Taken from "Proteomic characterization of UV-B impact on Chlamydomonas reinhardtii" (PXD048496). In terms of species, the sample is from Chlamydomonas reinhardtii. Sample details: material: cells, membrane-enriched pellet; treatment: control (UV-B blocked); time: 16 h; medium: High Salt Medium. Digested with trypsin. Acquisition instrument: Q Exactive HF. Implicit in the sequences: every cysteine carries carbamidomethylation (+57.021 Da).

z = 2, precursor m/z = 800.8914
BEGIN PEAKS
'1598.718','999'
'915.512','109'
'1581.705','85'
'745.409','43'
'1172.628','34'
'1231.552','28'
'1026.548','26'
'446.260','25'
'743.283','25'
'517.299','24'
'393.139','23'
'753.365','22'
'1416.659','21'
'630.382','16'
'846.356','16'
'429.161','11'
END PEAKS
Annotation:
446.260,y4
517.299,y5 +A
630.382,y6 +L
745.409,y7 +D
915.512,y9 +GL
429.161,b4
743.283,b7 +EQG
1026.548,y10-NH3
Top candidate: [Gln->pyro-Glu]-QSTEEQGLDLAAVEK, 99%
Calculated monoisotopic mass: 1599.7628 Da | Mass error: +3.4 ppm | Matched intensity: 19% | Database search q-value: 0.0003 | From protein: Hyaluronan/mRNA-binding protein domain-containing protein (CHLRE_09g393358v5, A8J087) | Protein positions: 237-251 | Taxon: Chlamydomonas reinhardtii | Precursor neutral mass: 1599.768 Da